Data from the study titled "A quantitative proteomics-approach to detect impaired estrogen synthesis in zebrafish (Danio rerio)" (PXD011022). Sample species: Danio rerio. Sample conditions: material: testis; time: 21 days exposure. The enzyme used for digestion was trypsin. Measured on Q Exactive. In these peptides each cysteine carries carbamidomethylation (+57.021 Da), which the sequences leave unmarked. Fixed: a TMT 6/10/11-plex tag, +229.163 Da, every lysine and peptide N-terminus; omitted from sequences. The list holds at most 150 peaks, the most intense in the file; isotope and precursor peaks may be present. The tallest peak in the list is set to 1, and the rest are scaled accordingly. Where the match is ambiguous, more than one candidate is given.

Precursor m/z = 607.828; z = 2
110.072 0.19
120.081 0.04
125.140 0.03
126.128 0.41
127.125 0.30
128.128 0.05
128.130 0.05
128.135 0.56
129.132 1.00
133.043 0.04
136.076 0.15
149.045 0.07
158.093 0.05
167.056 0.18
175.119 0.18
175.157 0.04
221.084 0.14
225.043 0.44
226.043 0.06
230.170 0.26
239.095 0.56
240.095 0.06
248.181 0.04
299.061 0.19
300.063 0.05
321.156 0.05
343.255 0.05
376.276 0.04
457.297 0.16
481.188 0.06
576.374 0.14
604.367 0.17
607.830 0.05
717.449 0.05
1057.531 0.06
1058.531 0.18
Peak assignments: y1 175.119, b1 343.255, b2 457.297, b3 604.367, b4 717.449, y1-NH3 158.093, y2-NH3 321.156, y3-NH3 481.188, a3 576.374, p^2+ 607.830, F immonium 120.081, C(cam) immonium 133.043, Y immonium 136.076, tag ion 230.170, reporter 126.128, reporter 127.125, reporter 128.128, reporter 128.130, reporter 128.135, reporter 129.132
Hits: {"LNFICYR": "high"}
Modifications: only the fixed ones
Molecular formula: C53[13C]4H88N13[15N]O13S
Calculated mass: 1213.6481 Da
Explained intensity: 62%
Bonds covered: 5 of 6
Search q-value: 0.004
From protein: Ladderlectin (eslec, A0AC58JG59)
Location: 149-155
Protein's organism: Danio rerio
Measured neutral mass: 1213.641 Da
Order not shown by the fragments: C5-Y6